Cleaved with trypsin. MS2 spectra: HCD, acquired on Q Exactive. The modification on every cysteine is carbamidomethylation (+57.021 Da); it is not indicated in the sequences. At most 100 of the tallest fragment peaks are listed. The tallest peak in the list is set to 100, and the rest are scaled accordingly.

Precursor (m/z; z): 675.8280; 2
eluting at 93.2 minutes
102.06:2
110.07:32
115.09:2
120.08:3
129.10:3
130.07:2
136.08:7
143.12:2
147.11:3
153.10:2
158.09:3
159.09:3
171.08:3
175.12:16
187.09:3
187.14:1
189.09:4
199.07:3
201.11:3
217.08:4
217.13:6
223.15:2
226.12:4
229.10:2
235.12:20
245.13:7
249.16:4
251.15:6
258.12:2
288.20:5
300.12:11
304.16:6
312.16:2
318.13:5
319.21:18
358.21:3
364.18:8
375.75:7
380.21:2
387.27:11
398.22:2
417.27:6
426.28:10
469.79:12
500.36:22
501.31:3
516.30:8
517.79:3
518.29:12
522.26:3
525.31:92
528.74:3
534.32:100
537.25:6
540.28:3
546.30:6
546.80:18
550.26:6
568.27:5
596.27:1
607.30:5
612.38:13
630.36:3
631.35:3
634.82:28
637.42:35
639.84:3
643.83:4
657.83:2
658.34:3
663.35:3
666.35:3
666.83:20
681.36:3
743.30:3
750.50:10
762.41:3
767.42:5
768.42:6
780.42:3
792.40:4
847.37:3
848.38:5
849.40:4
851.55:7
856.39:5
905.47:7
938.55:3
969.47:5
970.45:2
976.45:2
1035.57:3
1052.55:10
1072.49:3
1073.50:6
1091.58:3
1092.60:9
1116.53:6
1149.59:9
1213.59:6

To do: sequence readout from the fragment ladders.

Converting the precursor at m/z 675.8280 (2+) to neutral mass gives 1349.641 Da.

The y series is read from the C-terminus and starts from water plus a proton (19.018):
y1 175.12: +156.10 = R
y2 304.16: +129.04 = E
y4 596.27: +292.11 = a gap (could be E + Y, in either order)
y5 743.30: +147.03 = M(+15.99)
y6 856.39: +113.09 = L/I
y7 969.47: +113.08 = L/I
y8 1116.53: +147.06 = F
y9 1213.59: +97.06 = P
From the final y ion to the full peptide (MH+): 137.06 = H

Combined: HPFLLM[Oxidation][gap 292.11]ER. These steps give only the mass of each gap. Mass does not tell L from I, so L stands for either.

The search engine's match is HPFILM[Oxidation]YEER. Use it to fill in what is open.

YE accounts for the 292.11 gap (calc. 292.106).
The whole peptide comes to 1349.644 Da, against 1349.641 measured.

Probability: 0.99
Peak identities: 102.06 = immonium E; 110.07 = immonium H; 120.08 = immonium F; 136.08 = immonium Y; 158.09 = y1-17; 175.12 = y1; 235.12 = b2; 304.16 = y2; 364.18 = b3-18; 550.26 = y8-17^2; 596.27 = y4; 607.30 = y9^2; 643.83 = p-64^2; 666.83 = p-18^2; 743.30 = y5; 856.39 = y6; 905.47 = y7-64; 969.47 = y7; 1052.55 = y8-64; 1116.53 = y8; 1149.59 = y9-64; 1213.59 = y9